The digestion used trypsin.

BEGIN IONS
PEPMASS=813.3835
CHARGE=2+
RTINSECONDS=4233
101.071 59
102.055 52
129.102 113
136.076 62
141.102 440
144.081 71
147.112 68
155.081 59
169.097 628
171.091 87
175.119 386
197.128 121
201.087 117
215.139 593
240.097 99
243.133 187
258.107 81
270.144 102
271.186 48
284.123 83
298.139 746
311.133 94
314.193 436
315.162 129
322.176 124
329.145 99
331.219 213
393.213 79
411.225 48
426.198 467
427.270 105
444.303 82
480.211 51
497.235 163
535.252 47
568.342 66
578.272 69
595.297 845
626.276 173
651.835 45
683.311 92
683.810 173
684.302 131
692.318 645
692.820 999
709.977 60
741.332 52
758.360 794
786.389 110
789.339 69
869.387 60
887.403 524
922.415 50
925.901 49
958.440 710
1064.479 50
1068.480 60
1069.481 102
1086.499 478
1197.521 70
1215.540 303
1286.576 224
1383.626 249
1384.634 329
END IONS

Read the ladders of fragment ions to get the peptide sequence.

Precursor m/z = 813.3835, charge = 2+, neutral mass = 1624.752 Da.

From a start of water plus a proton (19.018), the y ions read from the C-terminal end:
y1 175.119: +156.101 = R
y2 331.219: +156.100 = R
y3 444.303: +113.084 = L/I
y4 595.297: +150.994 = C(+47.98)
y5 758.360: +163.063 = Y
y6 887.403: +129.043 = E
y7 958.440: +71.037 = A
y8 1086.499: +128.059 = Q
y9 1215.540: +129.041 = E
y10 1286.576: +71.036 = A
y11 1383.626: +97.050 = P
Spacing between the final y ion and MH+: 242.13 = a gap, perhaps E + L/I, or K + N

b fragments, read from the N-terminus, starting with one proton (1.007):
b2 243.133: +242.126 = a gap, perhaps E + L/I, or K + N
b4 411.225: +168.092 = a gap, perhaps A + P

Reading, N- to C-terminus: (242.126 Da)PAEQAEYC[Trioxidation]LRR (unresolved stretches are given as masses). I and L are not distinguished.

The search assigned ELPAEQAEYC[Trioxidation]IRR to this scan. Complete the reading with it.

242.126: EL, 242.127 by calculation
Peptide mass: 1624.752 Da (calculated).

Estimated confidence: fairly confident, 90%
Peak labels: imm. Q at 101.071 | a1 at 102.055 | imm. Y at 136.076 | int(PA-28) at 141.102 | int(PA) at 169.097 | y1 at 175.119 | int(AE) at 201.087 | a2 at 215.139 | int(EQ-18) at 240.097 | b2 at 243.133 | int(EQ) at 258.107 | int(PAE) at 298.139 | int(AEQ-18) at 311.133 | y2-17 at 314.193 | b3-18 at 322.176 | int(AEQ) at 329.145 | y2 at 331.219 | b4-18 at 393.213 | b4 at 411.225 | int(PAEQ) at 426.198 | y3 at 444.303 | int(PAEQA) at 497.235 | y4-17 at 578.272 | y4 at 595.297 | int(PAEQAE) at 626.276 | y11-18^2+ at 683.311 | y11-17^2+ at 683.810 | y11^2+ at 692.318 | y11^2+ isotope at 692.820 | y5-17 at 741.332 | y5 at 758.360 | y6-18 at 869.387 | y6 at 887.403 | y7 at 958.440 | y8-18 at 1068.480 | y8-17 at 1069.481 | y8 at 1086.499 | y9-18 at 1197.521 | y9 at 1215.540 | y10 at 1286.576 | y11 at 1383.626 | y11 isotope at 1384.634